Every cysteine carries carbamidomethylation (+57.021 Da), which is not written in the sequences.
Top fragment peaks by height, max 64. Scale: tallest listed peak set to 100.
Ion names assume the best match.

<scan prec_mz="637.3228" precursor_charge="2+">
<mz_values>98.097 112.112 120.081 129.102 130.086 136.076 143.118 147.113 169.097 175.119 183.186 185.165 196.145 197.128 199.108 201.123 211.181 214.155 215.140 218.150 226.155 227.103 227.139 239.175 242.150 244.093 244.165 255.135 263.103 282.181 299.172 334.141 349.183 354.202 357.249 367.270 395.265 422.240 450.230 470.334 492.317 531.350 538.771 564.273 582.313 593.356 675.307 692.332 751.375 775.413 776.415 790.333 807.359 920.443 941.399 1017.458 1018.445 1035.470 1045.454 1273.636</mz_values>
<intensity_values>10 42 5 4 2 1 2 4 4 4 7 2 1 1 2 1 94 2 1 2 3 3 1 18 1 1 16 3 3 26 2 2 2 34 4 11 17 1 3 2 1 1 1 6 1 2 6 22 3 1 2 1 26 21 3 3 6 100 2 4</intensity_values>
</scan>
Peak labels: 1035.470 = y9; 211.181 = a2; 354.202 = b3; 807.359 = y7; 692.332 = y6; 920.443 = y8; 239.175 = b2; 98.097 = a1; 1018.445 = y9-NH3; 675.307 = y6-NH3; 564.273 = y5; 175.119 = y1; 1273.636 = parent; 1017.458 = y9-H2O; 450.230 = y4; 349.183 = y3; 790.333 = y7-NH3; 582.313 = b5; 244.093 = internal-DQ
Suggested sequence: [Delta:H(2)C(2)]-VIDLDQNTSSR - 75%
Observed mass: 1272.631 Da

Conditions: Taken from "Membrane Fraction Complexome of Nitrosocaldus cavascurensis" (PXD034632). Organism: Candidatus Nitrosocaldus cavascurensis. Sample details: material: cell membrane fraction; medium: freshwater medium with 1 mM ammonium chloride and 1 mM pyruvate; setting: bioreactor batch culture at 68 °C, pH 7.0; extract: n-dodecyl-beta-D-maltoside solubilized membrane proteins, blue-native PAGE gel bands. Enzyme used for proteolysis: trypsin. Mass spectrometer: Q Exactive HF. Peaks come from MaxQuant's processed lists, in which most multiply charged fragments are given as 1+.